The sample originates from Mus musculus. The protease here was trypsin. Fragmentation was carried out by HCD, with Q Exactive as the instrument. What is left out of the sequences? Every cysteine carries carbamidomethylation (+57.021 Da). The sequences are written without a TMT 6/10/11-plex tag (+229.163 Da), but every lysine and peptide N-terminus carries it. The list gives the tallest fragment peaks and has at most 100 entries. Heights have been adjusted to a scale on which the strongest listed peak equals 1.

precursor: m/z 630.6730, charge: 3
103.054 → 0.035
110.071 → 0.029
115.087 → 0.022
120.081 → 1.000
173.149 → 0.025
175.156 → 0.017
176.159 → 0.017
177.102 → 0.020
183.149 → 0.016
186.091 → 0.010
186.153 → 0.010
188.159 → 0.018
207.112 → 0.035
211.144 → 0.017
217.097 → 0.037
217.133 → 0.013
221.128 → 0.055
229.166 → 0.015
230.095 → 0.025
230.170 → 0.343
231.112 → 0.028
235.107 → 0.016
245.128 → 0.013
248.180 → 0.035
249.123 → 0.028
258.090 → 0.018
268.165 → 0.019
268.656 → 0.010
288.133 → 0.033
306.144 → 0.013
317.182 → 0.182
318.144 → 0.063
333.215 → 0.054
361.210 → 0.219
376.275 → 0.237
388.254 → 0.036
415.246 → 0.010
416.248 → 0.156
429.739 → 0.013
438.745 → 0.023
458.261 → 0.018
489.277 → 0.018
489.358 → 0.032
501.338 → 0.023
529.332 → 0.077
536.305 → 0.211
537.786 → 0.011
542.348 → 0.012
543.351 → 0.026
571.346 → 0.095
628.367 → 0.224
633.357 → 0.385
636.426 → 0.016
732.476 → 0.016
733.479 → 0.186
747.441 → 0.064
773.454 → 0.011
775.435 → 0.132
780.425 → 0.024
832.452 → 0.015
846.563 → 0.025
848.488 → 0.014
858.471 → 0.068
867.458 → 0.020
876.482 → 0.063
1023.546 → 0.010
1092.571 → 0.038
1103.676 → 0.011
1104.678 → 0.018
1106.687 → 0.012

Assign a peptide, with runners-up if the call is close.
MPLGFTFSFPCK (99%)

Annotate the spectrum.
120.081: immonium F; 183.149: internal PL-CO; 207.112: internal FS-CO; 211.144: internal PL; 217.097: internal FS-H2O; 217.133: internal FP-CO; 221.128: internal FT-CO; 230.095: internal PC-CO; 230.170: cleaved tag; 231.112: internal FT-H2O; 235.107: internal FS; 245.128: internal FP; 249.123: internal FT; 258.090: internal PC; 268.165: internal PLG; 268.656: y(2)^2+; 288.133: internal GFT-H2O; 306.144: internal GFT; 317.182: y(3)^2+; 333.215: a(1); 361.210: b(1); 376.275: y(1); 458.261: b(2); 536.305: y(2); 543.351: a(3); 571.346: b(3); 628.367: b(4); 633.357: y(3); 747.441: a(5); 775.435: b(5); 780.425: y(4); 848.488: a(6); 858.471: b(6)-H2O; 867.458: y(5); 876.482: b(6); 1023.546: b(7); 1092.571: b(8)-H2O

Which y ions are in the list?
y1, y2, y3, y4 and y5.